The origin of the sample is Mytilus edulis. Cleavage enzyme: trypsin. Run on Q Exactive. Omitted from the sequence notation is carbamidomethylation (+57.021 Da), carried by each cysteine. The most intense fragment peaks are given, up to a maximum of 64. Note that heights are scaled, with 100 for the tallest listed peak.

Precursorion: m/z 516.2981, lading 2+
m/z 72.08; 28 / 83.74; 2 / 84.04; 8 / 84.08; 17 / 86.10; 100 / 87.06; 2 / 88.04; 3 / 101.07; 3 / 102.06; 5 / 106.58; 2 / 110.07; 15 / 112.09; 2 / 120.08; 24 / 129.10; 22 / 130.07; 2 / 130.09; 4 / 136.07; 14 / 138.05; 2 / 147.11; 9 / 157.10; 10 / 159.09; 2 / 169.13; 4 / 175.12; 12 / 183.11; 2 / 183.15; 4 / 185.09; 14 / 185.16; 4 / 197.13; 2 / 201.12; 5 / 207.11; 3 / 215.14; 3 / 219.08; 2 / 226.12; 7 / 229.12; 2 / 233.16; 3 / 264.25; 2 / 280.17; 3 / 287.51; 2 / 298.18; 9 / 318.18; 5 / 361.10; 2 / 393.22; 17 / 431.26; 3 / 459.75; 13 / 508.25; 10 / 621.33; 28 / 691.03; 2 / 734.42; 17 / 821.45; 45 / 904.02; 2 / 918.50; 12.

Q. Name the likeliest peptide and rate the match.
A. {"IPSIIDFAR": "99%"}

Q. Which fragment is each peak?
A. 86.10 imm(L/I) | 88.04 imm(D) | 112.09 imm(R-NH3) | 120.08 imm(F) | 157.10 int. PS-CO | 175.12 y1 | 183.11 int. SI-H2O | 183.15 a2 | 185.09 int. PS | 201.12 int. SI | 229.12 int. ID | 280.17 b3-H2O | 298.18 b3 | 393.22 y3 | 459.75 y8++ | 508.25 y4 | 621.33 y5 | 734.42 y6 | 821.45 y7 | 918.50 y8